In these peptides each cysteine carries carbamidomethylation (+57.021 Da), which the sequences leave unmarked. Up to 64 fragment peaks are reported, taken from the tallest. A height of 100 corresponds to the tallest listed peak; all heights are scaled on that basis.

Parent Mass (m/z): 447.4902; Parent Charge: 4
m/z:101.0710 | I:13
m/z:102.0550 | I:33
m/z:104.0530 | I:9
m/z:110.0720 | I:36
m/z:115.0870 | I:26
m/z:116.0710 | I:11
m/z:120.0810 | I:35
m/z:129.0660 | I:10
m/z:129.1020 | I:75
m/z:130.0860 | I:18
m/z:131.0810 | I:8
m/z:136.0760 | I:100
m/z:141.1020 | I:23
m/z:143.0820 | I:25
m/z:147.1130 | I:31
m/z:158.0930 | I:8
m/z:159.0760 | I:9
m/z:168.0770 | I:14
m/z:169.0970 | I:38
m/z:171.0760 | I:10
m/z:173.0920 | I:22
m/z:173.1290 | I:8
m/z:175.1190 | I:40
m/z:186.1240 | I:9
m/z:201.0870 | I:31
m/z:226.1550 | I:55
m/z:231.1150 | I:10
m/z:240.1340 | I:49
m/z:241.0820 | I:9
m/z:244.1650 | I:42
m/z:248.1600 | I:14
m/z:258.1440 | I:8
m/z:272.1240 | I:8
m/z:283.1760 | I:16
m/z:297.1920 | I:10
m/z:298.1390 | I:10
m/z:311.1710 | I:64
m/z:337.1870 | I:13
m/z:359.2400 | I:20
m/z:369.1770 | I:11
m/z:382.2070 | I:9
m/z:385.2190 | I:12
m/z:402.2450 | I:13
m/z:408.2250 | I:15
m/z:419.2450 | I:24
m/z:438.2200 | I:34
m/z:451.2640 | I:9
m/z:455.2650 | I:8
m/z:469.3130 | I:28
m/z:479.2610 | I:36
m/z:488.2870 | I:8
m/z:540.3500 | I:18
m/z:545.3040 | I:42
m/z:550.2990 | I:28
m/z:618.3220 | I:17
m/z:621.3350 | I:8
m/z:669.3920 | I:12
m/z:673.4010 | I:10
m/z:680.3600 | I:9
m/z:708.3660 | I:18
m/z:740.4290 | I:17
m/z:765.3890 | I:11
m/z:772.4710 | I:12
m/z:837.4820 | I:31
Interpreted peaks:
m/z 102.0550: E immonium
m/z 129.1020: y1-H2O
m/z 130.0860: y1-NH3
m/z 141.1020: a2
m/z 147.1130: y1
m/z 169.0970: b2
m/z 226.1550: y2-H2O
m/z 240.1340: b3
m/z 244.1650: y2
m/z 272.1240: internal AAE
m/z 283.1760: a4
m/z 297.1920: internal APK
m/z 298.1390: internal EPA
m/z 311.1710: b4
m/z 369.1770: internal PAEA
m/z 382.2070: internal PAAAA
m/z 408.2250: b5
m/z 419.2450: y8 2+
m/z 451.2640: a6
m/z 469.3130: y4
m/z 479.2610: b6
m/z 540.3500: y5
m/z 550.2990: b7
m/z 621.3350: b8
m/z 669.3920: y6
m/z 740.4290: y7
m/z 837.4820: y8
Suggested sequence: PAAAPAAAAEEPAEAPKPK
Chance of being right: 0.99
Chemical formula: C79H127N21O26
Monoisotopic mass: 1785.9261 Da
Precursor mass error: +3.1 ppm
Explained intensity: 51%
Bond coverage: 14 of 18
Species: Neurospora crassa
Stretches of unproven order: P1-A2, A9-E11, P16-K17

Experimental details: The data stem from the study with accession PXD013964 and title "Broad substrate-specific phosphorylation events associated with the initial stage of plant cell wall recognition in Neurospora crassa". The sample is from Neurospora crassa. Sample details: strain: FGSC 2489; genotype: wild type; medium: Vogel's salts, pre-grown on 2% sucrose; treatment: glucomannodextrins; dose: 2 mM; time: 2 minute. The digesting enzyme was trypsin. MS/MS acquired on Q Exactive.